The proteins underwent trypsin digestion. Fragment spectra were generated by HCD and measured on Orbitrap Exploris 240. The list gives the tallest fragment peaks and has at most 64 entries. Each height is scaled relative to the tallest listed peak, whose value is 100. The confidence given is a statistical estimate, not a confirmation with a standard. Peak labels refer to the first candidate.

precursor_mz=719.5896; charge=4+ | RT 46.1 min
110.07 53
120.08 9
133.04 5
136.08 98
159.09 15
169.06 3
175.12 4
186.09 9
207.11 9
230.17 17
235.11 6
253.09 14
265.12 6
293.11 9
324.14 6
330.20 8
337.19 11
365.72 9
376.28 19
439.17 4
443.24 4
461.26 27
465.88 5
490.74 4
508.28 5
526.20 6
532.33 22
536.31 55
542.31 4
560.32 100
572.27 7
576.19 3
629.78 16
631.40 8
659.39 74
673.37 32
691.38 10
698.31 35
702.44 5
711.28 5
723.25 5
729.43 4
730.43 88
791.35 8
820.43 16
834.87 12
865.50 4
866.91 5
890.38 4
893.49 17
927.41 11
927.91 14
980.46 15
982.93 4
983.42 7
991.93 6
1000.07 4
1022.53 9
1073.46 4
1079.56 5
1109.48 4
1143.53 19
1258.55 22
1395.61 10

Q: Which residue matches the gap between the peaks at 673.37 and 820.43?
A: Between the peaks lies a gap of 147.06, matching phenylalanine (F), for which the residue mass is 147.07.

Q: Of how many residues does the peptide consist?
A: The peptide is 20 residues long.

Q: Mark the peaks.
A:
| m/z | ion |
|---|---|
| 376.28 | y1 |
| 536.31 | y2 |
| 673.37 | y3 |
| 337.19 | y3++ |
| 820.43 | y4 |
| 980.46 | y5 |
| 490.74 | y5++ |
| 1143.53 | y6 |
| 572.27 | y6++ |
| 1258.55 | y7 |
| 629.78 | y7++ |
| 1395.61 | y8 |
| 698.31 | y8++ |
| 465.88 | y8+++ |
| 791.35 | y9++ |
| 834.87 | y10++ |
| 927.41 | y12++ |
| 991.93 | y13++ |
| 1073.46 | y14++ |
| 461.26 | b3 |
| 560.32 | b4 |
| 659.39 | b5 |
| 730.43 | b6 |
| 893.49 | b7 |
| 1022.53 | b8 |
| 1079.56 | b9 |
| 866.91 | b14++ |
| 890.38 | y11-NH3++ |
| 982.93 | y13-H2O++ |
| 983.42 | y13-NH3++ |
| 443.24 | b3-H2O |
| 542.31 | b4-H2O |
| 532.33 | a4 |
| 631.40 | a5 |
| 702.44 | a6 |
| 865.50 | a7 |
| 186.09 | internal GQ |
| 207.11 | internal AY-CO |
| 235.11 | internal AY |
| 253.09 | internal HD |
| 265.12 | internal YE-CO |
| 293.11 | internal YE |
| 324.14 | internal WH |
| 439.17 | internal WHD |
| 526.20 | internal SWHD |
| 576.19 | internal HDYC(cam) |
| 110.07 | Imm-H |
| 120.08 | Imm-F |
| 133.04 | Imm-C(cam) |
| 136.08 | Imm-Y |
| 159.09 | Imm-W |
| 230.17 | cleaved tag |
| 927.91 | y12++ iso1 |

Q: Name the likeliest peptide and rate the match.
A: (tmt)-GSSVVAYEGQSWHDYC(cam)FHC(cam)K(tmt), confident

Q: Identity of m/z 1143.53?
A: Peak m/z 1143.53 -> y6: the last 6 residues (YCFHCK), charge 1+.

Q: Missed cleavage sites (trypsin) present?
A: None present.